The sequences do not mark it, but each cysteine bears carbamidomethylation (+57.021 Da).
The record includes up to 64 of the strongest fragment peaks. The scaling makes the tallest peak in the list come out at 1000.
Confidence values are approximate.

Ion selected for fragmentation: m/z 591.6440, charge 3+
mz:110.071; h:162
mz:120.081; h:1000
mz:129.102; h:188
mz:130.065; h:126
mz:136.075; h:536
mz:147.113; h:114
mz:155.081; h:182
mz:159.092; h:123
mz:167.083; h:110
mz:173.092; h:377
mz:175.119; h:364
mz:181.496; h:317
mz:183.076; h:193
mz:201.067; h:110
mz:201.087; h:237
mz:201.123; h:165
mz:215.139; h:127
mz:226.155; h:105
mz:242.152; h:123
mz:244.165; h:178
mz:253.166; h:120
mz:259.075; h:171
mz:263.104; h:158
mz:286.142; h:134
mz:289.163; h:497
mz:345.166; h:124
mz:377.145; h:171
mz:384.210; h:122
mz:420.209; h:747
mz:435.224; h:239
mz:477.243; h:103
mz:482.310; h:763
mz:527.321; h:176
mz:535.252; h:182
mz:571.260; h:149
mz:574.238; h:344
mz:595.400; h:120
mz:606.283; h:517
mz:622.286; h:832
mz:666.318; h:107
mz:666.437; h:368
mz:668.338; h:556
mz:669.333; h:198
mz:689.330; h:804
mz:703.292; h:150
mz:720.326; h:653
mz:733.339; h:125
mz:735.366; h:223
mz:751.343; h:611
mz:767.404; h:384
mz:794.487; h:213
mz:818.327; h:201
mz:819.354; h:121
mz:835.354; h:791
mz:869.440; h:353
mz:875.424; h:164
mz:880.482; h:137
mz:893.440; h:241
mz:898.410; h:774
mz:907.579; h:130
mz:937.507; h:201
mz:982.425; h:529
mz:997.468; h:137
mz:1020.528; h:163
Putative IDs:
1. LRPGEDVLGTLSDSGTR	99%
Formula: C73H125N23O28 | Theoretical neutral mass: 1771.9064 Da | Share of listed intensity explained: 20% | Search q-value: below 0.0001 | Source protein: Bromodomain-containing protein (TGME49_214240, S8EW24) | Residues: 1743-1759 | Measured neutral mass: 1771.910 Da
Labelled peaks:
y1	175.119
y5	535.252
y6	622.286
y7	735.366
y9	893.440
b6	668.338
b7	767.404
b7(2+)	384.210
b8	880.482
b9	937.507
y9-18	875.424
y13-18(2+)	666.318
b2-17	253.166
b10-18	1020.528
Probably mixed in: EAFDNWMNR [z=2] - b2 201.087, y2 289.163, y4 606.283, y5 720.326, y6 835.354, y7 982.425

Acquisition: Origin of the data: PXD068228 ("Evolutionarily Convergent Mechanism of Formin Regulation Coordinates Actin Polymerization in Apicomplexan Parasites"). Derived from Toxoplasma gondii ME49. Protease for the digest: trypsin. Instrument | Orbitrap Eclipse.